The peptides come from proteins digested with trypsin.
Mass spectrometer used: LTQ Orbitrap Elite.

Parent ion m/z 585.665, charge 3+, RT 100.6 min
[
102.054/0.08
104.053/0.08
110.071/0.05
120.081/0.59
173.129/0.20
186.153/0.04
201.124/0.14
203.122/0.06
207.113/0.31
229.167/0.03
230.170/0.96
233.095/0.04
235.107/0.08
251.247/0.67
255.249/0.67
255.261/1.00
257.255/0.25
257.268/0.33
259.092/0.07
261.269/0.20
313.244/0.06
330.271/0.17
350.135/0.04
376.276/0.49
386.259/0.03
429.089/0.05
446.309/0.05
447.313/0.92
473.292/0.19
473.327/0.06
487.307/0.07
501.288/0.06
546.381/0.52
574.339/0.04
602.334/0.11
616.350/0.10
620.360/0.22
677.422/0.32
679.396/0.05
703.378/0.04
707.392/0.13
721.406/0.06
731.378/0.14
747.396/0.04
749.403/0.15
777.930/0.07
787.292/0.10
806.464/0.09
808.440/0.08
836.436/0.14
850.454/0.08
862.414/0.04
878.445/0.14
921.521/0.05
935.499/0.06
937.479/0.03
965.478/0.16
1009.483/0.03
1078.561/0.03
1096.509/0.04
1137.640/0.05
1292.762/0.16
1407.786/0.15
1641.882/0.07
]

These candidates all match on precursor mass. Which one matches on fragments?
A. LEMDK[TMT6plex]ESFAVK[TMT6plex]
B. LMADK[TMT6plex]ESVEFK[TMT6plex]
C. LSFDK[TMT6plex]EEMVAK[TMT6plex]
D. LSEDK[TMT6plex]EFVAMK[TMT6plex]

(C)
How many b and y ions does each candidate match? 3 for A, 2 for B, 12 for C and 6 for D.

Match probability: 99%
Fragment annotation:
230.170 → cleaved tag
447.313 → y2
120.081 → imm F
546.381 → y3
376.276 → y1
677.422 → y4
620.360 → int. FDK[TMT6plex]
173.129 → a2
1292.762 → y7
1407.786 → y8
749.403 → int. FDK[TMT6plex]E
201.124 → b2
731.378 → int. DK[TMT6plex]EE
707.392 → int. SFDK[TMT6plex]
602.334 → int. DK[TMT6plex]E
616.350 → int. K[TMT6plex]EE
806.464 → y5
104.053 → imm M
102.054 → imm E
777.930 → y9++
1641.882 → y10
935.499 → y6
350.135 → int. SFD
1078.561 → b7